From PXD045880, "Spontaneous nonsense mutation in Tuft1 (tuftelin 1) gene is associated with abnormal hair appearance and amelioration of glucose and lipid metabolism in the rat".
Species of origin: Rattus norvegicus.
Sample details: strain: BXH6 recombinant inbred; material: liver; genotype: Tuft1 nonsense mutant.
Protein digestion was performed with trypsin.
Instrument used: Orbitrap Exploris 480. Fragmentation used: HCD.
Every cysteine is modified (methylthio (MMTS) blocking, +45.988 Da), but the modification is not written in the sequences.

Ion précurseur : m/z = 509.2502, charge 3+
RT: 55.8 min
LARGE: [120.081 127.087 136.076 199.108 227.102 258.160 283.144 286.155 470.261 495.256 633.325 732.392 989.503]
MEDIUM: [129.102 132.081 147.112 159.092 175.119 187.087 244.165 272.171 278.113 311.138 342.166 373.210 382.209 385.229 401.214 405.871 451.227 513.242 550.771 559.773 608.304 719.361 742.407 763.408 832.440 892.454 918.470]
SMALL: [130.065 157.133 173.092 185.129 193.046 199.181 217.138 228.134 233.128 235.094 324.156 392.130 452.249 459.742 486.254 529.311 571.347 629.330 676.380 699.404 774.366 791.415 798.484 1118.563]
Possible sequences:
1. YFPEPESFKPER	99%
Calculated monoisotopic mass: 1524.7249 Da; Precursor mass error: +2.5 ppm; Bonds covered: 9 of 11; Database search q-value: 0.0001; Neutral mass: 1524.729 Da; Residues the ladder does not order: Y1-F2, P10-E11
Peak identities: F immonium = 120.081, Y immonium = 136.076, y1 = 175.119, int. PE-28 = 199.108, int. PE = 227.102, a2 = 283.144, b2 = 311.138, int. PEP = 324.156, y6^2 = 382.209, y3 = 401.214, y10^3 = 405.871, y8-18^2 = 486.254, y8^2 = 495.256, y4 = 529.311, y9-18^2 = 550.771, y9^2 = 559.773, y10^2 = 608.304, y5 = 676.380, y6 = 763.408, y7 = 892.454, y8 = 989.503
Probably co-isolated: VWVYPPEK, charge 2, m/z 509.28; its peaks: y1 = 147.112, b2 = 286.155, y3 = 373.210, y4 = 470.261, y5 = 633.325, y6 = 732.392, y7 = 918.470